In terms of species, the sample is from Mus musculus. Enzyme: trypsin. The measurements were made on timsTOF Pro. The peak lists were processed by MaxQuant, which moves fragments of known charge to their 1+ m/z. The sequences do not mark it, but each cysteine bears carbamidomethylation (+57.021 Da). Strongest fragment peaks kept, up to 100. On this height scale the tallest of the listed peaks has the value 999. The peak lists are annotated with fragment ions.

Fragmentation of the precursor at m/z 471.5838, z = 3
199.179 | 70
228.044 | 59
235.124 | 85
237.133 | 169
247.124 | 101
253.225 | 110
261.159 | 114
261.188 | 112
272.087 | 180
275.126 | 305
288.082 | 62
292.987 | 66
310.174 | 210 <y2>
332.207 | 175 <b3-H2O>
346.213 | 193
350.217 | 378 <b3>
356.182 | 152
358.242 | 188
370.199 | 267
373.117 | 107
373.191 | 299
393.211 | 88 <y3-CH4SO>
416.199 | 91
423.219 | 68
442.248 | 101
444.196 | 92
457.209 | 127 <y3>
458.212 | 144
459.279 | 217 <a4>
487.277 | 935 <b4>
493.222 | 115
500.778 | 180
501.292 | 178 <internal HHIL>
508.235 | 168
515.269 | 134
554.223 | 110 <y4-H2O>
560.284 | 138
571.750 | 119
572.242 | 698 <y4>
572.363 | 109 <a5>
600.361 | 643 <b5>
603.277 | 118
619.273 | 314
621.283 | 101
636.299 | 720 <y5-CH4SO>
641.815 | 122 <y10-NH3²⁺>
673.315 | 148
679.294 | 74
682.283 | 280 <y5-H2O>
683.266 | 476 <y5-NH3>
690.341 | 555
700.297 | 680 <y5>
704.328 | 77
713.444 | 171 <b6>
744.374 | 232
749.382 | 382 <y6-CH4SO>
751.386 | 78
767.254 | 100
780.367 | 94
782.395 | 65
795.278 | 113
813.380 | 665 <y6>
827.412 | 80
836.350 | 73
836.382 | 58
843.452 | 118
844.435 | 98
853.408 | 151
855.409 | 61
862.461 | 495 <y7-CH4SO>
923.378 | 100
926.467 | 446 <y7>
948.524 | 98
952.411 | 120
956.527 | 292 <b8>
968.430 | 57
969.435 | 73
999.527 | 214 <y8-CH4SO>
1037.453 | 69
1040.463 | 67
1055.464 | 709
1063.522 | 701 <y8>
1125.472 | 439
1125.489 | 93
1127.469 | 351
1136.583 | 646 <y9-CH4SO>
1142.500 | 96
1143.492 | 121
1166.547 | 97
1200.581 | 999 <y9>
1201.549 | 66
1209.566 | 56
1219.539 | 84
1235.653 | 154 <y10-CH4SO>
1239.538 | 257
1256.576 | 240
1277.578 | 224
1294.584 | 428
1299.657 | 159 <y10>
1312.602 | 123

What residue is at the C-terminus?
Lysine, symbol K.

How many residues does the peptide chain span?
11 residues.

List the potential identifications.
LVHHILQDM[+15.9949]YK [very high, 99%]